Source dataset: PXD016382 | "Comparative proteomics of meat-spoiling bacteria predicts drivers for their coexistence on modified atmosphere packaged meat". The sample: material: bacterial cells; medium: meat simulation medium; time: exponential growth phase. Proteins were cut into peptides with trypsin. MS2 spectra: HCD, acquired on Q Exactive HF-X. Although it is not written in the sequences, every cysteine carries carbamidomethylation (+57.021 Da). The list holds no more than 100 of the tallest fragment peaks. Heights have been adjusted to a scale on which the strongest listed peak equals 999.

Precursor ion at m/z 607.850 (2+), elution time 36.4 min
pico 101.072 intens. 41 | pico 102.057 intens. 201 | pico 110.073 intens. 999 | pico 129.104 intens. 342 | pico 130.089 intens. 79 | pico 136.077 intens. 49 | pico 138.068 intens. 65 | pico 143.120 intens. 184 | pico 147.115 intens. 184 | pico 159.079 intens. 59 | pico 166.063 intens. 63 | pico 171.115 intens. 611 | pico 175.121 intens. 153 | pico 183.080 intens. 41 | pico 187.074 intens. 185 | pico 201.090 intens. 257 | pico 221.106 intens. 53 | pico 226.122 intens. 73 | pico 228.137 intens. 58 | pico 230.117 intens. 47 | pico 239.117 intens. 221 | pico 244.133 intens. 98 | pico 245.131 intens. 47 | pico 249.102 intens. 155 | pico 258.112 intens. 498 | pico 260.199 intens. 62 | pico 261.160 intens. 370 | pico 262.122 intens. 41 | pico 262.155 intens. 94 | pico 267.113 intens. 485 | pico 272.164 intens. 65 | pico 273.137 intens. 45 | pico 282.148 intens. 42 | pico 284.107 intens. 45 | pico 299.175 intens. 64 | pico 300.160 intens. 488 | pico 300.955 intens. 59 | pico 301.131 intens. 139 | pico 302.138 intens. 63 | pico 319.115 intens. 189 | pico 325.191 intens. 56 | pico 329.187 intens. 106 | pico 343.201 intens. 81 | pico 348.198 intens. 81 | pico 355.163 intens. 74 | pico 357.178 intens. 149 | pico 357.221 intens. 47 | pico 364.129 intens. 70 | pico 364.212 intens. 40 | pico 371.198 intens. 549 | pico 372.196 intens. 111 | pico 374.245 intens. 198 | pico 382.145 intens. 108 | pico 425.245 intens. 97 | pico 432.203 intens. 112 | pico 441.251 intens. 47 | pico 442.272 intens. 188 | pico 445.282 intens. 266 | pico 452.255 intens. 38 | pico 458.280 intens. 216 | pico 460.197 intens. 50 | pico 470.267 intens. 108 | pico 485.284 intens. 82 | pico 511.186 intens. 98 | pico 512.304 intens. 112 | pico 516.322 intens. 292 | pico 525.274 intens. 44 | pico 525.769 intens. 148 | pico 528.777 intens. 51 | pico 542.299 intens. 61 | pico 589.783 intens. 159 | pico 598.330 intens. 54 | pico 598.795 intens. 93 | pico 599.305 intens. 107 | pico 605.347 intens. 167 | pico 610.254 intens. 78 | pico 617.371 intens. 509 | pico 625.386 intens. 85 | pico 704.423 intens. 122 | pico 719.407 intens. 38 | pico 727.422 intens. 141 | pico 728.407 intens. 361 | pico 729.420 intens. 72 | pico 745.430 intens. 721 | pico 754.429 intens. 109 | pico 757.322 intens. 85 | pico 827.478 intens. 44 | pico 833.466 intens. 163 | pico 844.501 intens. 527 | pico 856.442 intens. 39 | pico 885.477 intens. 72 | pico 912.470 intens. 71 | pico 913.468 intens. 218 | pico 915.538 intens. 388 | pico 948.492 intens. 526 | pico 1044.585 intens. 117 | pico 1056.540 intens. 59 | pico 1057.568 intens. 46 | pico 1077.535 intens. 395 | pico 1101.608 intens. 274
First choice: LGEAVQTAALNK, very high
Formula: C52H91N15O18
Protein match: DNA-binding protein Spo0J-like (noc, A0A1D2JYU8)
Location: 170-181
Protein's organism: Brochothrix thermosphacta
Observed mass: 1213.685 Da
Residues the ladder does not order: none
Identified fragments: 147.115 (y1), 261.160 (y2), 374.245 (y3), 445.282 (y4), 516.322 (y5), 617.371 (y6), 745.430 (y7), 844.501 (y8), 915.538 (y9), 1044.585 (y10), 1101.608 (y11), 171.115 (b2), 300.160 (b3), 371.198 (b4), 470.267 (b5), 598.330 (b6), 129.104 (y1-H2O), 130.089 (y1-NH3), 244.133 (y2-NH3), 357.221 (y3-NH3), 727.422 (y7-H2O), 728.407 (y7-NH3), 364.212 (y7-H2O++), 827.478 (y8-NH3), 542.299 (y11-H2O++), 282.148 (b3-H2O), 452.255 (b5-H2O), 143.120 (a2), 272.164 (a3), 343.201 (a4), 442.272 (a5), 159.079 (int. GE-CO), 183.080 (int. EA-H2O), 187.074 (int. GE), 201.090 (int. EA), 228.137 (int. VQ), 230.117 (int. QT), 258.112 (int. GEA), 299.175 (int. AVQ), 329.187 (int. VQT), 372.196 (int. QTAA), 101.072 (Q immonium), 102.057 (E immonium)
Probably mixed in: HEDEVFPVSR [z=2] - 175.121 (y1), 262.155 (y2), 267.113 (b2), 458.280 (y4), 511.186 (b4), 605.347 (y5), 610.254 (b5), 704.423 (y6), 757.322 (b6), 833.466 (y7), 948.492 (y8), 1077.535 (y9)